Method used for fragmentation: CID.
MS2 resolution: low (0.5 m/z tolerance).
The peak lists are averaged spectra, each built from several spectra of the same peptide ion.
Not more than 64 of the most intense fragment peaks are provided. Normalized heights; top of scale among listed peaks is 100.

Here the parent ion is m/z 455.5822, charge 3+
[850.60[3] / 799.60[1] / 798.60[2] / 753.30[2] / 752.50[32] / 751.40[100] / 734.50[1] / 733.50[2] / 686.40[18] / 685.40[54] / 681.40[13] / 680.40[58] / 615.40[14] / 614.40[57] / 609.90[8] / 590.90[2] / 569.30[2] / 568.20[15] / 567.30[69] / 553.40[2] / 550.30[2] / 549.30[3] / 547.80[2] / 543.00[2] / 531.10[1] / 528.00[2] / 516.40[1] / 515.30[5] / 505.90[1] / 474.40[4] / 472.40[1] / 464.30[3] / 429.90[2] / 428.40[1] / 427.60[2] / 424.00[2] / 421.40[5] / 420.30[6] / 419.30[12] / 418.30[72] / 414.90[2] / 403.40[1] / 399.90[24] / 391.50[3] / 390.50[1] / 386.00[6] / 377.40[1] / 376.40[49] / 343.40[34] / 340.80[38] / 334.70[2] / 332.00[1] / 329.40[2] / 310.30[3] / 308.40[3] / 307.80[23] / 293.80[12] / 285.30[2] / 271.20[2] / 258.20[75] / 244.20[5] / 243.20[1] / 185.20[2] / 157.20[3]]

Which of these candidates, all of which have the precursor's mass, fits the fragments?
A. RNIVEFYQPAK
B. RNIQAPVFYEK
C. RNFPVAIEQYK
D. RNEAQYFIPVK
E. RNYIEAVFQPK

(C)
Looking at matched b and y ions, we get 5 for A, 11 for B, 22 for C, 5 for D and 5 for E.

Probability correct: 0.99
Matched peaks:
- 258.20: b4^2
- 271.20: b2
- 307.80: b5^2
- 310.30: y2
- 340.80: y5^2
- 343.40: b6^2
- 376.40: y6^2
- 399.90: b7^2
- 418.30: b3
- 419.30: b3 M+1
- 464.30: b8^2
- 474.40: y8^2
- 515.30: b4
- 516.40: b4 M+1
- 549.30: y4-H2O
- 567.30: y4
- 568.20: y4 M+1
- 609.90: b10^2
- 614.40: b5
- 615.40: b5 M+1
- 680.40: y5
- 681.40: y5 M+1
- 685.40: b6
- 686.40: b6 M+1
- 751.40: y6
- 752.50: y6 M+1
- 798.60: b7
- 799.60: b7 M+1
- 850.60: y7